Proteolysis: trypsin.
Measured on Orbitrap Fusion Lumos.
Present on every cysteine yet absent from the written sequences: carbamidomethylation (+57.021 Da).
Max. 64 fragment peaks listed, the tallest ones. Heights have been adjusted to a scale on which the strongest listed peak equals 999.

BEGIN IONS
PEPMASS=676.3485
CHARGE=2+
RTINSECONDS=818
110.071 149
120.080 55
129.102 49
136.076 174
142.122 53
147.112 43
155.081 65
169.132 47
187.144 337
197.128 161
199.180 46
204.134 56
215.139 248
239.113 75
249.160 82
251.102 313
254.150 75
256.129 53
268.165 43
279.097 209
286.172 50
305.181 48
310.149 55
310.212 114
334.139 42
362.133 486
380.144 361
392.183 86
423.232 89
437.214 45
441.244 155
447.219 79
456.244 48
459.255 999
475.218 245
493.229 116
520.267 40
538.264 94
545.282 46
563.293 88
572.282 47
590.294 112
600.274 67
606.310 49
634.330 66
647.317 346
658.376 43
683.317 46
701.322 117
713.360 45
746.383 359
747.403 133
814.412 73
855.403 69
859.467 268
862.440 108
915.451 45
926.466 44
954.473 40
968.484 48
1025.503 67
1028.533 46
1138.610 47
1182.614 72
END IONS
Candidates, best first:
  DYTLIVGMPGTGK	confident, 99%
Modified residues: none
Molecular formula: C60H98N14O19S
Precursor mass error: -2.1 ppm
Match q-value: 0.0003
Residues the ladder does not order: D1-Y2, P9-G10
Peak assignments:
  129.102 y1-H2O
  136.076 imm(Y)
  147.112 y1
  155.081 internal PG
  187.144 internal TL-CO
  197.128 internal TL-H2O
  204.134 y2
  215.139 internal TL
  251.102 a2
  256.129 internal PGT
  279.097 b2
  305.181 y3
  362.133 b3-H2O
  380.144 b3
  441.244 y5-H2O
  459.255 y5
  475.218 b4-H2O
  493.229 b4
  572.282 y6-H2O
  590.294 y6
  606.310 b5
  647.317 y7
  746.383 y8
  859.467 y9